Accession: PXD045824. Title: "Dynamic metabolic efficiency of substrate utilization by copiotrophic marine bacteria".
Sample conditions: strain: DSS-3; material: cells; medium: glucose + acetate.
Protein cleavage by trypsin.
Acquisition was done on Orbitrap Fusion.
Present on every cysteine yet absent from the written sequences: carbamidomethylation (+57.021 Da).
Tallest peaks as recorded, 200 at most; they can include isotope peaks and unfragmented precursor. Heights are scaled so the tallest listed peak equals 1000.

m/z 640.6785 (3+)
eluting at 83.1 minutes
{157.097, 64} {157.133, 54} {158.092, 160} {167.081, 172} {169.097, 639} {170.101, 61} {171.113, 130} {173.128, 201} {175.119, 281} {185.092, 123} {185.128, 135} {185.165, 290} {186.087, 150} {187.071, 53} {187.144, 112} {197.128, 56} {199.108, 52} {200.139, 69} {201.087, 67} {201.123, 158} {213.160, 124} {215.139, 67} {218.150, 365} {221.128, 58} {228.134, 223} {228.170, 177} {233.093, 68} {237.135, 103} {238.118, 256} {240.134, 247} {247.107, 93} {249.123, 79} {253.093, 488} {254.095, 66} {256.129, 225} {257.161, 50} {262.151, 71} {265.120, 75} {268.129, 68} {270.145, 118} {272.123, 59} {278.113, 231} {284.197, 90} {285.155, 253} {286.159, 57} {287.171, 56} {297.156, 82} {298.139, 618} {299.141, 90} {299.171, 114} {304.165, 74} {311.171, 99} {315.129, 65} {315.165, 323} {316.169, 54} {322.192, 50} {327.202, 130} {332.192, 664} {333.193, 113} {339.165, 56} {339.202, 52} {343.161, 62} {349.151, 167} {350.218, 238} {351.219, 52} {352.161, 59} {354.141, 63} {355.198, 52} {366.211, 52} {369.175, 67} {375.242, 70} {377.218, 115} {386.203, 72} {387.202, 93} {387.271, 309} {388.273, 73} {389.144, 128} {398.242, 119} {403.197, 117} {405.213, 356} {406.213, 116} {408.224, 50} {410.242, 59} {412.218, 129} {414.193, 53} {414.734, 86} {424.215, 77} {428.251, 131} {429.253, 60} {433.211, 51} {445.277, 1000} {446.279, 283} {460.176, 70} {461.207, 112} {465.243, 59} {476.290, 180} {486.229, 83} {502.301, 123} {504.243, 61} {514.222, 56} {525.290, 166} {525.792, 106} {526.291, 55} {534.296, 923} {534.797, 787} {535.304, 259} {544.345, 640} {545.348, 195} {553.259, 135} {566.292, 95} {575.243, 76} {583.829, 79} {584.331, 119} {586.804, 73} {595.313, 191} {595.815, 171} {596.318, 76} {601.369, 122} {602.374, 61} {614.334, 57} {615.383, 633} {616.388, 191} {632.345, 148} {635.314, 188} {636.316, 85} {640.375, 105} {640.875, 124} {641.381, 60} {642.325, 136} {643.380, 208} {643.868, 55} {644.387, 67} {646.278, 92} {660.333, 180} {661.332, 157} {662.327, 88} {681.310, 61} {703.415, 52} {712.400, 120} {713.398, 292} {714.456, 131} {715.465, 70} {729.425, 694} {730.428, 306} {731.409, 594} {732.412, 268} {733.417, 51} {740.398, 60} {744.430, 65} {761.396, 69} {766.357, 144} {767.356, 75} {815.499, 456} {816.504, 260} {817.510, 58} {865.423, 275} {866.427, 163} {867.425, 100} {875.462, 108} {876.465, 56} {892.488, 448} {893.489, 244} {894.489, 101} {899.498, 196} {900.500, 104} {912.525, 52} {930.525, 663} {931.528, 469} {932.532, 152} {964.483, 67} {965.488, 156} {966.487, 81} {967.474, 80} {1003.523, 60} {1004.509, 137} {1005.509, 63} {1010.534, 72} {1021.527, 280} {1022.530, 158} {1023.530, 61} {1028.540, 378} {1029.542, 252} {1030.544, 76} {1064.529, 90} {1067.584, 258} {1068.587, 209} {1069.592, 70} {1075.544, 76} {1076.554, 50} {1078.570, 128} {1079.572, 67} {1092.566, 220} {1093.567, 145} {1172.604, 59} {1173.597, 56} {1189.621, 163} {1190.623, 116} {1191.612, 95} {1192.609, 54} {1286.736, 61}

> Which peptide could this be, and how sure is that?
VKFTPSAPAEYNAVLNAK
Estimated confidence: confident

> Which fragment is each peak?
218.150 (y2 +AK) | 332.192 (y3 +N) | 445.277 (y4 +L) | 544.345 (y5 +V) | 615.383 (y6 +A) | 729.425 (y7 +N) | 892.488 (y8 +Y) | 1021.527 (y9 +E) | 1092.566 (y10 +A) | 1189.621 (y11 +P) | 595.313 (y11(2+)) | 228.170 (b2 +VK) | 375.242 (b3 +F) | 476.290 (b4 +T) | 287.171 (b5(2+) +P) | 731.409 (b7 +SA) | 366.211 (b7(2+)) | 414.734 (b8(2+) +P) | 899.498 (b9 +A) | 1028.540 (b10 +E) | 200.139 (y2-18) | 201.123 (y2-17) | 315.165 (y3-17) | 428.251 (y4-17) | 712.400 (y7-17) | 875.462 (y8-17) | 1003.523 (y9-18) | 1004.509 (y9-17) | 1075.544 (y10-17) | 1172.604 (y11-17) | 586.804 (y11-17(2+)) | 713.398 (b7-18) | 1010.534 (b10-18) | 703.415 (a7) | 238.118 (int. PSA-18) | 240.134 (int. APA) | 256.129 (int. PSA) | 284.197 (int. AVL) | 285.155 (int. NAV) | 298.139 (int. PAE) | 299.171 (int. LNA) | 327.202 (int. VLN) | 349.151 (int. YNA) | 369.175 (int. APAE) | 377.218 (int. KFT) | 398.242 (int. NAVL) | 433.211 (int. FTPS) | 553.259 (int. PSAPAE) | 575.243 (int. PAEYN) | 646.278 (int. PAEYNA) | 286.159 (int. NAV+i) | 299.141 (int. PAE+i) | 316.169 (y3-17+i) | 333.193 (y3+i) | 429.253 (y4-17+i) | 446.279 (y4+i) | 545.348 (y5+i) | 595.815 (y11(2+)+i) | 596.318 (y11(2+)+2i) | 616.388 (y6+i) | 730.428 (y7+i) | 732.412 (b7+i) | 733.417 (b7+2i) | 876.465 (y8-17+i) | 893.489 (y8+i) | 894.489 (y8+2i) | 900.500 (b9+i) | 1005.509 (y9-17+i) | 1022.530 (y9+i) | 1023.530 (y9+2i) | 1029.542 (b10+i) | 1030.544 (b10+2i) | 1076.554 (y10-17+i) | 1093.567 (y10+i) | 1190.623 (y11+i)

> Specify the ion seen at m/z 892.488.
That peak, m/z 892.488, is y8: the last 8 residues (YNAVLNAK), charge 1+.

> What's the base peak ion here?
The ion y4 accounts for m/z 445.277: the last 4 residues (LNAK), charge 1+.